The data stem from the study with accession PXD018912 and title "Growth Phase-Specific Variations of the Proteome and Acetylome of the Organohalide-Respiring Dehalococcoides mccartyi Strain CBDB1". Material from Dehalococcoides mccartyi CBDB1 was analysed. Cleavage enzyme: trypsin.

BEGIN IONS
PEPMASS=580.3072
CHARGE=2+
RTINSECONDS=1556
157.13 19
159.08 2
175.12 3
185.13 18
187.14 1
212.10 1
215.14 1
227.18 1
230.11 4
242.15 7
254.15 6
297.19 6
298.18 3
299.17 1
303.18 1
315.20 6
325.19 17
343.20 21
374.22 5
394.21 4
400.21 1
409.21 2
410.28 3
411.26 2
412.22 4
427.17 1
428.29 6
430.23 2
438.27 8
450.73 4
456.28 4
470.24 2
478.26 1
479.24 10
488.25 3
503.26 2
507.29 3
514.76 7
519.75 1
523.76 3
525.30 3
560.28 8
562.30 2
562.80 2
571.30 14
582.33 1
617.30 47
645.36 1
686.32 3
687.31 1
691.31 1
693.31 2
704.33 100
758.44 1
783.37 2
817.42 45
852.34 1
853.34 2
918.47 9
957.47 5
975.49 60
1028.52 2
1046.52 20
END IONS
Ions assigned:
y1 +R	175.12
y2 +Q	303.18
y3 +A	374.22
y4 +E	503.26
y5 +G	560.28
y6 +G	617.30
y7 +S	704.33
y8 +L	817.42
y8^2+	409.21
y9 +T	918.47
y10 +G	975.49
y10^2+	488.25
y11 +A	1046.52
y11^2+	523.76
b2 +IA	185.13
b3 +G	242.15
b4 +T	343.20
b5 +L	456.28
y7-H2O	686.32
y7-NH3	687.31
y8-H2O^2+	400.21
y9-H2O^2+	450.73
y10-H2O	957.47
y10-H2O^2+	479.24
y11-H2O	1028.52
y11-H2O^2+	514.76
b4-H2O	325.19
b5-H2O	438.27
b6-H2O	525.30
b7-H2O	582.33
a2	157.13
a4	315.20
a5	428.29
parent-H2O^2+	571.30
int GT	159.08
int TL-CO	187.14
int AGT-H2O	212.10
int TL	215.14
int AGT	230.11
Best match: IAGTLSGGEAQR - 0.99
Modified residues: none; Chemical formula: C47H82N16O18; Precursor error: +0.5 ppm; Bonds covered: 11 of 11; Precursor neutral mass: 1158.600 Da